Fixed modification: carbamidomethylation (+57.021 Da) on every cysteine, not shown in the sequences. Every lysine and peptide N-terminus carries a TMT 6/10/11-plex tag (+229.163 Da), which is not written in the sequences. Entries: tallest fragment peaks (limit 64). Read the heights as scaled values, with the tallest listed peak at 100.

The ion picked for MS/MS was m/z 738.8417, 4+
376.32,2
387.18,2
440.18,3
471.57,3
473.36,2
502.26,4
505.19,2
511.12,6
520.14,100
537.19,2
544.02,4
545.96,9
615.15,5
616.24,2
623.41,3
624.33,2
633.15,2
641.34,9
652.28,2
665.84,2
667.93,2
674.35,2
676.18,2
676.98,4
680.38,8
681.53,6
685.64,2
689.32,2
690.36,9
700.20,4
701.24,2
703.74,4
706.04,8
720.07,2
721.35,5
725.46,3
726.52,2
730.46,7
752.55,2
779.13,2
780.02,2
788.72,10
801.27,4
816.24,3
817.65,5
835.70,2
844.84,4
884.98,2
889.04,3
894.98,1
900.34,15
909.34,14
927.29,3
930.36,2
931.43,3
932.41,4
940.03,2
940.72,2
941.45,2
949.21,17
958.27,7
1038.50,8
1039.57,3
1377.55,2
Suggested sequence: VDENENCSSLGS(ph)PSEPPQTLDLVR
Confidence: leaning
Other candidates: VDENENCS(ph)SLGSPSEPPQTLDLVR (doubtful); VDENENCSS(ph)LGSPSEPPQTLDLVR (doubtful)
The peaks do not settle the modification site.
Protein's organism: Homo sapiens; Precursor neutral mass: 2951.338 Da
Peak labels (best match): y4 at 502.26, y9++ at 520.14, b7++ at 545.96, b12-H3PO4++ at 752.55, y14++ at 788.72, b5 at 816.24, b15-H3PO4++ at 909.34, b6 at 930.36, y8 at 941.45, y9 at 1038.50, y9 iso1 at 1039.57, b10 at 1377.55

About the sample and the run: Organism: Homo sapiens. Sample details: strain: HEK293T; material: cells; extract: phosphopeptide enrichment (Fe-NTA); fraction: 3. Digestion of the proteins employed trypsin. Acquired on Orbitrap Fusion Lumos with CID. The fragment scans are low resolution (about ±0.5 m/z).